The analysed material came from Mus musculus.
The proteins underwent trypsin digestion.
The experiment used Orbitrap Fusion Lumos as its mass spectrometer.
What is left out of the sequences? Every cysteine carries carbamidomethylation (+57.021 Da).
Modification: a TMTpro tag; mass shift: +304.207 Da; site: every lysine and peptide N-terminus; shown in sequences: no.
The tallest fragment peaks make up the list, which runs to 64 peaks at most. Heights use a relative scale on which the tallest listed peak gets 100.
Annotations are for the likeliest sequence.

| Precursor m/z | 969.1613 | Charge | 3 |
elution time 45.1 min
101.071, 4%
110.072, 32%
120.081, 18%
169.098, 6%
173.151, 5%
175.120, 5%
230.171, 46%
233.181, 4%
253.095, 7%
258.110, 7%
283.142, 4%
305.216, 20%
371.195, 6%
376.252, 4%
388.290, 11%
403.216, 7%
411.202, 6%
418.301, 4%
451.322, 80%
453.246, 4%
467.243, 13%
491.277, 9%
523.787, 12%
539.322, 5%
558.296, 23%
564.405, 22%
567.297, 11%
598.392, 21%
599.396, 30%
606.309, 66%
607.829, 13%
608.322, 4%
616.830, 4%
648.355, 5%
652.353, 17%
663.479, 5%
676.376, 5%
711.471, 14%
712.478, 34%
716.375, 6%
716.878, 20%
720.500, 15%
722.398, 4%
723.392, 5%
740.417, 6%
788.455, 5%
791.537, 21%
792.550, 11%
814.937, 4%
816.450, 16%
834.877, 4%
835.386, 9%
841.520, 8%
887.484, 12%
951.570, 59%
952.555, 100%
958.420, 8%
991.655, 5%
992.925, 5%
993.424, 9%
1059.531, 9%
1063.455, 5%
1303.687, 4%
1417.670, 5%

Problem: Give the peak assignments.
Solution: imm Q (101.071), imm H (110.072), whole tag (305.216), y1 (451.322), b2 (491.277), y2 (564.405), b3 (606.309), y3 (663.479), y4 (720.500), a5 (788.455), y5 (791.537), b5 (816.450), b13^2+ (834.877), b6 (887.484), y7 (991.655), b16-NH3^2+ (992.925), b16-NH3^2+ iso1 (993.424), b8 (1059.531)

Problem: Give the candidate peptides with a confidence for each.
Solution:
#1 GEDPLAGDQNDHDMDSIAGVLK [high]

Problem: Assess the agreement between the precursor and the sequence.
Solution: Using the theoretical m/z of 969.1546, one obtains an error of +6.9 ppm.

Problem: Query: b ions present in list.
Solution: b2, b3, b5, b6, b8 and b13.

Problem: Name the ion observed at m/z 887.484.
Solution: At m/z 887.484 the ion is b6, which denotes the first 6 residues (GEDPLA), charge 1+.